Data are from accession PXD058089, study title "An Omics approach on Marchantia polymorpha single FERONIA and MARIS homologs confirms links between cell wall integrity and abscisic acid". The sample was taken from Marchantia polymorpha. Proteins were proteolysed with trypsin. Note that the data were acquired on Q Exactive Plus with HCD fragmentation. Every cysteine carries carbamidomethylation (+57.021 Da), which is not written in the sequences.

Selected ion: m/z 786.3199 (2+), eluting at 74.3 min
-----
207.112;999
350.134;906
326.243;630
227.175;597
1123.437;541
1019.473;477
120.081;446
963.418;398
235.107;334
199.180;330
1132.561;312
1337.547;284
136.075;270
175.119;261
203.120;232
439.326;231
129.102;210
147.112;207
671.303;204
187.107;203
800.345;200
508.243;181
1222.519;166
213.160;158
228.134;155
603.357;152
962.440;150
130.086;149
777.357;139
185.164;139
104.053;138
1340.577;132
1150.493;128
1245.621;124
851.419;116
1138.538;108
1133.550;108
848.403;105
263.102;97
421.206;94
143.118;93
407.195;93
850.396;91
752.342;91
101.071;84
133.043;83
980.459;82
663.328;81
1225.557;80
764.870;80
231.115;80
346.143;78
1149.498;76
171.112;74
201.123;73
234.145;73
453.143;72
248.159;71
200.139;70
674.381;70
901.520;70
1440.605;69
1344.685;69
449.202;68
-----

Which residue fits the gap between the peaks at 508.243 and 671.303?
Subtraction gives 163.060, which matches the residue mass of tyrosine (Y) (163.063).

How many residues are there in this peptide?
Length: 12 residues.

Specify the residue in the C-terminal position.
Residue: lysine (K).

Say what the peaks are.
imm(M): 104.05
imm(F): 120.08
y1-H2O: 129.10
y1-NH3: 130.09
imm(C(cam)): 133.04
imm(Y): 136.08
y1: 147.11
a2: 207.11
b2: 235.11
internal-FD: 263.10
b3: 350.13
y3: 407.20
a4: 421.21
b4: 449.20
internal-CYE: 453.14
y4: 508.24
y5: 671.30
y6: 800.35
y7: 963.42
y8: 1123.44
y9: 1222.52
y10: 1337.55

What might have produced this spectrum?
{"SFDVCYEYTMEK": "99%"}
Probably co-isolated: IIVIIGNANSGGDISK, 2+, precursor 785.94. Ions: b2 227.18, y2 234.15, b3 326.24, b4 439.33, y7 663.33, y9 848.40, y11 1019.47, y12 1132.56